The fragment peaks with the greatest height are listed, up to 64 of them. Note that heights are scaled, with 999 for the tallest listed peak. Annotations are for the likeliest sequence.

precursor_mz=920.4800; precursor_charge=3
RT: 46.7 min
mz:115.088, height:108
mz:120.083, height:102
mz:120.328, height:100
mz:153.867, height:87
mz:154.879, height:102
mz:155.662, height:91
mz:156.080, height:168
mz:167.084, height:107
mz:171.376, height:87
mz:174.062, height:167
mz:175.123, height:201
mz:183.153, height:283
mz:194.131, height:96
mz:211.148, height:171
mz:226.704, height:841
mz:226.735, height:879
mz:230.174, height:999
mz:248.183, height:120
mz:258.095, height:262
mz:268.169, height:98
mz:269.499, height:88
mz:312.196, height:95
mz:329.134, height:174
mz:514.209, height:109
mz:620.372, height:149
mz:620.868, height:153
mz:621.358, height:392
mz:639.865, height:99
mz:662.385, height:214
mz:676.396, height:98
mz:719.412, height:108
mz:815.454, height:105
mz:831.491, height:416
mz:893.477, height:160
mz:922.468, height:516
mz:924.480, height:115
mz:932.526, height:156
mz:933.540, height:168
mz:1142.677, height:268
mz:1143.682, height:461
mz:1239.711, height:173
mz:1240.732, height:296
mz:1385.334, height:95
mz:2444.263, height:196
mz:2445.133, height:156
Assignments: y1 175.123, y5 621.358, y7 831.491, y8 932.526, y10 1142.677, y11++ 620.372, b1 174.062, internal PIG 268.169, internal PLT 312.196, internal PC[Carbamidomethyl]A 329.134, Imm-F 120.083, intact tag 230.174, y11++ isotope 620.868, y8 isotope 933.540
Candidate sequences: {"[Acetyl]-MEEMK[TMT6plex]PC[Carbamidomethyl]AANSPPLTPIGFLER": "90%"}
Modifications: acetylation on the N-terminus, a TMT 6/10/11-plex tag on K5 and carbamidomethylation on C7
Molecular formula: C118[13C]4H196N29[15N]O36S3
Matched intensity: 35%
Bonds covered: 7 of 21
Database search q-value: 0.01

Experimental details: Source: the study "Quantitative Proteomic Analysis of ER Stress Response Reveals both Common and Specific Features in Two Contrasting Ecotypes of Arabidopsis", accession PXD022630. Organism: Arabidopsis thaliana. Proteolytic enzyme: trypsin. Fragmentation was carried out by HCD, with Q Exactive as the instrument.